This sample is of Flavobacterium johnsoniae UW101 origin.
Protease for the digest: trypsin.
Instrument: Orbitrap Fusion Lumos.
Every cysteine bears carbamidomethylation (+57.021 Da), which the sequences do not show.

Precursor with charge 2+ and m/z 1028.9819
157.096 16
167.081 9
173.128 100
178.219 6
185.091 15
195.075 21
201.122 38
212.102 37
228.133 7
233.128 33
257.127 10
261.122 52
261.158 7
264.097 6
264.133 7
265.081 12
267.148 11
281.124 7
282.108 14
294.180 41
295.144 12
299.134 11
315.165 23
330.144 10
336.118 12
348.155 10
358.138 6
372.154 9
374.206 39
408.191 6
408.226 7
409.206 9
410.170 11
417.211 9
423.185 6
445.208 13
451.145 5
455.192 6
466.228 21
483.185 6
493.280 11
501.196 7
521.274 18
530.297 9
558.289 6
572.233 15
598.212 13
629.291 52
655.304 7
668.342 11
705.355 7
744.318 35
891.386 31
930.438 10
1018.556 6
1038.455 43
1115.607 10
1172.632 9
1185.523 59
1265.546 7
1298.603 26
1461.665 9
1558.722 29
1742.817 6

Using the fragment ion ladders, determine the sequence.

Since the precursor at m/z 1028.9819 has charge 2+, its neutral mass is 2055.949 Da.

For the y series, read from the C-terminus and start from water plus a proton (19.018):
y2 294.180: +275.162 = a gap that could be F + K
y3 409.206: +115.026 = D
y4 466.228: +57.022 = G
y5 629.291: +163.063 = Y
y6 744.318: +115.027 = D
y7 891.386: +147.068 = F
y8 1038.455: +147.069 = F
y9 1185.523: +147.068 = F
y10 1298.603: +113.080 = L/I
y11 1461.665: +163.062 = Y
y12 1558.722: +97.057 = P
y14 1742.817: +184.095 = a gap that could be P + S
Whole peptide (MH+) minus the last y ion: 314.14 = a gap that could be Q + W

The b series goes from the N-terminus, and its starting value is a proton (1.007):
b2 201.122: +200.115 = a gap that could be L/I + S, or T + V
b3 315.165: +114.043 = N

These singly charged ions give only part of the sequence: <gap 200.115>N<gap 184.095>PYLFFFDYGD<gap 275.162>. L stands for leucine or isoleucine, which have the same mass.

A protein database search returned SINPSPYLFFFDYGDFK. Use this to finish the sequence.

200.115 Da is SI, whose residues add up to 200.116.
184.095 Da is PS, whose residues add up to 184.085.
275.162 Da is FK, whose residues add up to 275.163.
Whole peptide: calculated 2055.962 Da, measured 2055.949.

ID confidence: very strong, 99%
Fragment matches: 294.180 (y2), 409.206 (y3), 466.228 (y4), 629.291 (y5), 744.318 (y6), 891.386 (y7), 1038.455 (y8), 1185.523 (y9), 1298.603 (y10), 1461.665 (y11), 1558.722 (y12), 1742.817 (y14), 201.122 (b2), 315.165 (b3), 173.128 (a2), 157.096 (internal PS-CO), 167.081 (internal PS-H2O), 185.091 (internal PS), 212.102 (internal NP), 228.133 (internal IN), 233.128 (internal PY-CO), 261.122 (internal PY), 261.158 (internal LF), 267.148 (internal FF-CO), 281.124 (internal NPS-H2O), 295.144 (internal FF), 299.134 (internal NPS), 330.144 (internal SPY-H2O), 336.118 (internal DYG), 348.155 (internal SPY), 374.206 (internal PYL), 408.226 (internal LFF), 410.170 (internal FFD), 445.208 (internal PSPY), 451.145 (internal DYGD), 483.185 (internal FDYG), 521.274 (internal PYLF), 558.289 (internal PSPYL), 668.342 (internal PYLFF), 705.355 (internal PSPYLF)